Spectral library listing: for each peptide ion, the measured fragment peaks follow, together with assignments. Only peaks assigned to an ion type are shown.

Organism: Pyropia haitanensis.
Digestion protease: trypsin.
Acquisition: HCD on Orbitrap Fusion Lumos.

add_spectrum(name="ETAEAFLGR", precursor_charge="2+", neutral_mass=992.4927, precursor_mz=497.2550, mass_to_charge=[102.055, 120.080, 173.092, 175.118, 201.087, 213.086, 232.139, 284.122, 345.227, 413.171, 492.295, 563.335, 674.363, 692.378, 763.413], I=[7, 23, 17, 17, 30, 18, 25, 14, 32, 14, 67, 100, 27, 51, 72], assignment=["a1", "Imm-F", "internal TA", "y1", "internal AE", "b2-H2O", "y2", "b3-H2O", "y3", "b4-H2O", "y4", "y5", "y6-H2O", "y6", "y7"])
Certainty: very high

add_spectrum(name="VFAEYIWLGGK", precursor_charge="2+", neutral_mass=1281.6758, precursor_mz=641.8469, mass_to_charge=[120.080, 129.102, 136.076, 147.112, 201.086, 219.149, 229.131, 247.144, 261.157, 300.168, 318.182, 348.155, 364.153, 374.242, 406.201, 477.235, 560.322, 673.404, 836.468, 947.511, 965.508, 1036.550, 1183.609], I=[69, 5, 10, 5, 10, 96, 5, 51, 24, 6, 12, 7, 15, 29, 5, 12, 50, 25, 38, 6, 35, 100, 19], assignment=["Imm-F", "y1-H2O", "Imm-Y", "y1", "internal AE", "a2", "b2-H2O", "b2", "y3", "b3-H2O", "b3", "internal FAE", "internal AEY", "y4", "internal EYI", "internal AEYI", "y5", "y6", "y7", "y8-H2O", "y8", "y9", "y10"])
Certainty: very high

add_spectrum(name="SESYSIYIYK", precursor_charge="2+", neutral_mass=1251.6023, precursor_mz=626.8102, mass_to_charge=[136.075, 147.113, 189.086, 217.080, 304.118, 364.186, 586.328, 786.436, 949.518, 1036.540], I=[82, 38, 100, 61, 22, 29, 43, 53, 25, 60], assignment=["Imm-Y", "y1", "a2", "b2", "b3", "internal YSI", "y4", "y6", "y7", "y8"])
Certainty: very high